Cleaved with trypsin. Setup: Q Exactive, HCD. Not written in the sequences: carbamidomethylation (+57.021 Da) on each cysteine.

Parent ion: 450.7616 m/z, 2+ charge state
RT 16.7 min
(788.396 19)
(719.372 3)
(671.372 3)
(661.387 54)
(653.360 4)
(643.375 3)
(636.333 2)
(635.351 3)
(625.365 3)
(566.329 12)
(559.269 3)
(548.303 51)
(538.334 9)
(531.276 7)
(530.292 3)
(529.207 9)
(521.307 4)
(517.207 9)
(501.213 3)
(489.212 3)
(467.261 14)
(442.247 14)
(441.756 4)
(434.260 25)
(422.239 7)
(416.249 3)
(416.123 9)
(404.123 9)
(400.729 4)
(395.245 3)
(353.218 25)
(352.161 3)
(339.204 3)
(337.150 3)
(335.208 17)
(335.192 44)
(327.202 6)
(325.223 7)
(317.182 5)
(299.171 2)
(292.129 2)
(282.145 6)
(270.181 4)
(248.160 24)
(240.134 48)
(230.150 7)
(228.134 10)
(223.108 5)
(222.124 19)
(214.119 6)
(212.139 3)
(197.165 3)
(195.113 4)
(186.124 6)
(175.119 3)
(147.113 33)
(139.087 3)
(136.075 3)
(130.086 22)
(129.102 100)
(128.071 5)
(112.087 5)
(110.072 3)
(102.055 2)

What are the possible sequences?
[Gln->pyro-Glu]-QKLNVSTK - very high, 99%

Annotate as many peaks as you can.
129.102 y1-H2O+ | 130.086 y1-NH3+ | 147.113 y1+ | 186.124 NV-CO internal | 212.139 a2+ | 214.119 NV internal | 222.124 b2-H2O+ | 223.108 b2-NH3+ | 228.134 LN internal | 230.150 y2-H2O+ | 240.134 b2+ | 248.160 y2+ | 317.182 y3-H2O+ | 325.223 a3+ | 327.202 LNV internal | 335.192 y3+ | 335.208 b3-H2O+ | 353.218 b3+ | 395.245 y7++ | 416.249 y4-H2O+ | 434.260 y4+ | 441.756 precursor-H2O++ | 442.247 precursor-NH3++ | 467.261 b4+ | 530.292 y5-H2O+ | 531.276 y5-NH3+ | 538.334 a5+ | 548.303 y5+ | 566.329 b5+ | 625.365 a6+ | 635.351 b6-H2O+ | 636.333 b6-NH3+ | 643.375 y6-H2O+ | 653.360 b6+ | 661.387 y6+

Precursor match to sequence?
By calculation the m/z is 450.7611, which means an error of +1.1 ppm.

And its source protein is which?
Myosin-11 (MYH11, P35749), residues 1330 to 1337.